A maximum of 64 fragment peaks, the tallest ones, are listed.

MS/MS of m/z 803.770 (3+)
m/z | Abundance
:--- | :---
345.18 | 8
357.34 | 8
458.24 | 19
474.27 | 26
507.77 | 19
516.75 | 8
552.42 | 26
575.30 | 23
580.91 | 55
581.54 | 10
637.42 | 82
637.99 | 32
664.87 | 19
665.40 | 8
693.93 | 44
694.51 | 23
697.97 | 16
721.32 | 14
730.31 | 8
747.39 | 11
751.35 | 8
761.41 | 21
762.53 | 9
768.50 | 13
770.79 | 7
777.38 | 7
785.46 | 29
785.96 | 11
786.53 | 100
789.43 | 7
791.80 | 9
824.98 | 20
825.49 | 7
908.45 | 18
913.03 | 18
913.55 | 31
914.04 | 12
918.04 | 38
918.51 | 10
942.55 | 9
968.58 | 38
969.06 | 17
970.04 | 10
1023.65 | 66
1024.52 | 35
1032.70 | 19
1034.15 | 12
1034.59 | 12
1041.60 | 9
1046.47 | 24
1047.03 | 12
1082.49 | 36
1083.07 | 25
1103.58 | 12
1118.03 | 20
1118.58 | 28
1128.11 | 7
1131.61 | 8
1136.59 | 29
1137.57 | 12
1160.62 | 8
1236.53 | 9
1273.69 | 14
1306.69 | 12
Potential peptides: {"(tmtpro)-LVEGETVAGILDFWTEVAR": "very strong, 99%"}
Chemical formula: C104[13C]7H174N24[15N]2O33; Calculated monoisotopic mass: 2408.2912 Da; Cleavages seen: 13 of 18; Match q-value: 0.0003; Species: Streptomyces formicae; Measured neutral mass: 2408.288 Da
Identified fragments: y3+ = 345.18 | y4+ = 474.27 | y5+ = 575.30 | y6+ = 761.41 | y7+ = 908.45 | y8+ = 1023.65 | y9+ = 1136.59 | y11+ = 1306.69 | y14++ = 789.43 | b7+ = 1032.70 | b8+ = 1103.58 | b9+ = 1160.62 | b9++ = 580.91 | b10+ = 1273.69 | b10++ = 637.42 | b11++ = 693.93 | b12++ = 751.35 | b13++ = 824.98 | b14++ = 918.04 | b15++ = 968.58 | b17++ = 1082.49 | b18++ = 1118.03 | y6+ isotope = 762.53 | y8+ isotope = 1024.52 | y9+ isotope = 1137.57

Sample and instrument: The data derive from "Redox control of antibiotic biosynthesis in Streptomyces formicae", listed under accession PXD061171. The sample was sourced from Streptomyces formicae. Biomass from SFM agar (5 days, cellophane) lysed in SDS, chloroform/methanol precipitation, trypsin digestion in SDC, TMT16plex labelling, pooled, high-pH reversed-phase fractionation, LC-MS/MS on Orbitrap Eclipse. Conditions of this sample: material: whole-cell biomass; medium: SFM agar; time: 5 days growth. enzyme=trypsin. The spectra come from Orbitrap Eclipse, and fragmentation was by CID. Fragments were measured at unit resolution, so match them within 0.5 m/z.